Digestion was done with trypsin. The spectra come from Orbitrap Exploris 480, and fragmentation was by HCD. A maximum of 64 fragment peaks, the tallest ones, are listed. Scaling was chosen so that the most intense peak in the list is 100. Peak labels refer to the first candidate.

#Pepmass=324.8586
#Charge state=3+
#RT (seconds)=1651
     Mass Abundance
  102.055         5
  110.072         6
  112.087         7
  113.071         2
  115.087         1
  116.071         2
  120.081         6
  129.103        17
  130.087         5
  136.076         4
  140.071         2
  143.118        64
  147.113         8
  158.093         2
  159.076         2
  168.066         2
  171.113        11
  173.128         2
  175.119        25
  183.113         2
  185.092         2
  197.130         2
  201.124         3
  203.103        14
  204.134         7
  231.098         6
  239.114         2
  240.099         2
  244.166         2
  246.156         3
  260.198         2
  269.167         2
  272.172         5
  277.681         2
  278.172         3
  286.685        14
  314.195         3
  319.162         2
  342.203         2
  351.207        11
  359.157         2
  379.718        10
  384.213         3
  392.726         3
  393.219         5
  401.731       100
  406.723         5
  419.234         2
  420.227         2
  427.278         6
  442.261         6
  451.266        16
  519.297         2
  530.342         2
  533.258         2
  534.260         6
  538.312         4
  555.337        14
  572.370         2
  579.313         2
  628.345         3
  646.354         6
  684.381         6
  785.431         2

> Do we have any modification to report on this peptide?
None.

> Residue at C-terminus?
Residue: arginine (R).

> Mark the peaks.
y6^2 (401.731), a2 (143.118), y1 (175.119), y7^2 (451.266), y4-NH3 (555.337), internal-TE-CO (203.103), y4^2 (286.685), y5^2 (351.207), b2 (171.113), immonium R-NH3 (112.087), y7-H2O^2 (442.261), y5-NH3 (684.381), internal-TE (231.098), y3-NH3 (427.278), immonium E (102.055), y6-NH3^2 (393.219), y6-H2O^2 (392.726), y2-NH3 (314.195), internal-VT (201.124), y4-NH3^2 (278.172), a3 (244.166), y5-H2O^2 (342.203), y4 (572.370), y1-NH3 (158.093), y6-NH3 (785.431), internal-TEQ (359.157), internal-VT-CO (173.128), internal-VT-H2O (183.113)

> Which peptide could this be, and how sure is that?
AVTEQLRR
Confidence: high

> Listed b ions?
b2.

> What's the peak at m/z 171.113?
The peak at m/z 171.113 belongs to b2, i.e. the first 2 residues (AV), charge 1+.

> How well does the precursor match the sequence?
The deviation from the calculated m/z of 324.8577 is +2.8 ppm.